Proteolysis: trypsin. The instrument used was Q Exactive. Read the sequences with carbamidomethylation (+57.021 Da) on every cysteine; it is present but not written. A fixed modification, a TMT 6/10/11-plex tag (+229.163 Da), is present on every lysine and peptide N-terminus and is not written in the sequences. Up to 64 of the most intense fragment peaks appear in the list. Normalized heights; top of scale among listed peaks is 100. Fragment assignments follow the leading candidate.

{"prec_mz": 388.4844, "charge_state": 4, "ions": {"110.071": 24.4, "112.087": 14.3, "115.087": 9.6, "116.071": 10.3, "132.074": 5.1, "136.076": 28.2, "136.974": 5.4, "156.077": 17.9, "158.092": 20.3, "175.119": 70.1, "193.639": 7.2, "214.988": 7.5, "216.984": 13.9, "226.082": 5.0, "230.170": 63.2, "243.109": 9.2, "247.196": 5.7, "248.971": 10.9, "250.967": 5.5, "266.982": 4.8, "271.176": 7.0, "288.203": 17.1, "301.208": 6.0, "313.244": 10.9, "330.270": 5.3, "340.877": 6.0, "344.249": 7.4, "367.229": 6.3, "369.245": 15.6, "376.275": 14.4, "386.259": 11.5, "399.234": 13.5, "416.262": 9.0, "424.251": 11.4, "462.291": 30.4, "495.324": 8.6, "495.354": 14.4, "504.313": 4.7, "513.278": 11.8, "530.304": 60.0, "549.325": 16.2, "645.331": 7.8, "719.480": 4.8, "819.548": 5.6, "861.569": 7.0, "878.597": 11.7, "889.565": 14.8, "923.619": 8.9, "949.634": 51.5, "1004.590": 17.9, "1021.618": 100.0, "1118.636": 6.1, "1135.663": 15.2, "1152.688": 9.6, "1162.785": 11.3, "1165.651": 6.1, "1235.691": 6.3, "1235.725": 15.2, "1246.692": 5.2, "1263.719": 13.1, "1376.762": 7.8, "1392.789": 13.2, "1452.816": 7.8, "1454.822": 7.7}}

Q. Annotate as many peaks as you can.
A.
y1 +R: 175.119
y2 +L: 288.203
y3 +Q: 416.262
y4 +N: 530.304
y5 +D: 645.331
y7 +YK: 1165.651
b1 2+ +R: 193.639
b4 +YKD: 1021.618
b5 +N: 1135.663
b6 +Q: 1263.719
y1-NH3: 158.092
y2-NH3: 271.176
y3-NH3: 399.234
y4-NH3: 513.278
b3-NH3: 889.565
b4-NH3: 1004.590
b5-NH3: 1118.636
b6-NH3: 1246.692
a3: 878.597
a6: 1235.725
internal-NQ: 243.109
imm(R-NH3): 112.087
imm(Y): 136.076
cleaved tag: 230.170

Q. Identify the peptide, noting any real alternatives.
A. RYKDNQLR [very strong]

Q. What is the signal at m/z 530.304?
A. You are looking at y4 at m/z 530.304, which corresponds to the last 4 residues (NQLR), charge 1+.

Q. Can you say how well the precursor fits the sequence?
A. The theoretical value, m/z 388.4846, yields a relative error of -0.6 ppm.